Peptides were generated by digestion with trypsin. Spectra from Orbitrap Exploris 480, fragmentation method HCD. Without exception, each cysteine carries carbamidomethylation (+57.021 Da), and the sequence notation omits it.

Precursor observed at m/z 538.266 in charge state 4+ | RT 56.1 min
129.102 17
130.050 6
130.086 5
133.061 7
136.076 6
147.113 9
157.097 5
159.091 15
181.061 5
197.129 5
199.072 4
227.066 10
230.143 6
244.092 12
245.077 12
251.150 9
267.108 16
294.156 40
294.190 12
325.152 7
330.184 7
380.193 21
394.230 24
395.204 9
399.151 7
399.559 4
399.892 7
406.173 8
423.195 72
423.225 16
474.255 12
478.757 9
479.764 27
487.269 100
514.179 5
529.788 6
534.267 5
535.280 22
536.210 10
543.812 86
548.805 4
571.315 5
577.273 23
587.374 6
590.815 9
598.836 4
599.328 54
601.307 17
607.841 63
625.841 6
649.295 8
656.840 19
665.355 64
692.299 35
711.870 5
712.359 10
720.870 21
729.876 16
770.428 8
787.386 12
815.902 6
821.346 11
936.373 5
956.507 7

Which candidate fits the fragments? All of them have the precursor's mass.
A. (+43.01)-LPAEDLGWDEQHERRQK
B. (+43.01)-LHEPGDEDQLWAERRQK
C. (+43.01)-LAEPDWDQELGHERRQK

Option B.

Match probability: 0.85
Matched peaks:
mz,ion
487.269,y7^2+
543.812,y8^2+
423.195,b3
665.355,y10^2+
607.841,y9^2+
599.328,y9-NH3^2+
294.156,b2
692.299,b6
394.230,y6^2+
577.273,b5
720.870,y11-H2O^2+
656.840,y10-NH3^2+
129.102,a1
729.876,y11^2+
267.108,internal HE
159.091,W immonium
245.077,internal DE
294.190,y4^2+
244.092,internal DQ
787.386,y12^2+
821.346,b7
227.066,internal DE-H2O
147.113,y1
478.757,y7-NH3^2+
395.204,a3
770.428,y6-NH3
399.151,internal EPGD
956.507,y7-NH3
587.374,y4
815.902,y13^2+
157.097,b1
936.373,b8
130.086,y1-NH3
514.179,internal PGDED
598.836,y9-H2O^2+